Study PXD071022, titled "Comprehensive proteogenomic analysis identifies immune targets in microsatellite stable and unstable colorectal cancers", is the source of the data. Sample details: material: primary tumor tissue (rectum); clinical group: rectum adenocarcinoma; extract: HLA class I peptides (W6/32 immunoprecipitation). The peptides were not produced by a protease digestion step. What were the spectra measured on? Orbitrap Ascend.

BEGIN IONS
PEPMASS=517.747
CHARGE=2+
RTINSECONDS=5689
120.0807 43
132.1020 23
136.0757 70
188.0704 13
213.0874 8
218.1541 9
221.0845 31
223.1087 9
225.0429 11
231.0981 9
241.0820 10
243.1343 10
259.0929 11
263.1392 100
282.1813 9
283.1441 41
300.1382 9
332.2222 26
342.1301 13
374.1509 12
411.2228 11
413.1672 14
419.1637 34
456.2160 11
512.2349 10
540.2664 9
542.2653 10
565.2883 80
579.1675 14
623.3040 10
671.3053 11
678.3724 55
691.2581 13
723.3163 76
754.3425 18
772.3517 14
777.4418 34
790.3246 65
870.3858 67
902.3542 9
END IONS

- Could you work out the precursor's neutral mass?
  In daltons, 1033.479, from (m/z − 1.00728) × 2.

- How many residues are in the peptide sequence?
  Residue count: 9.

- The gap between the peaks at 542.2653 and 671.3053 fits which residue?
  With a residue mass of 129.0426, glutamate (E) matches the gap of 129.0400.

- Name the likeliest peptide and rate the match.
  MPALEETPF
Confidence: secure

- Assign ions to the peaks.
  {"120.0807": "immonium F", "263.1392": "y2", "300.1382": "b3", "542.2653": "b5", "671.3053": "b6", "754.3425": "b7-H2O", "772.3517": "b7"}

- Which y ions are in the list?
  y2.

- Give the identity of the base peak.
  It is y2 at m/z 263.1392: the last 2 residues (PF), charge 1+.

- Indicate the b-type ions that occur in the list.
  b3, b5, b6 and b7.

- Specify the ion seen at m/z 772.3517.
  You are looking at b7 at m/z 772.3517, which corresponds to the first 7 residues (MPALEET), charge 1+.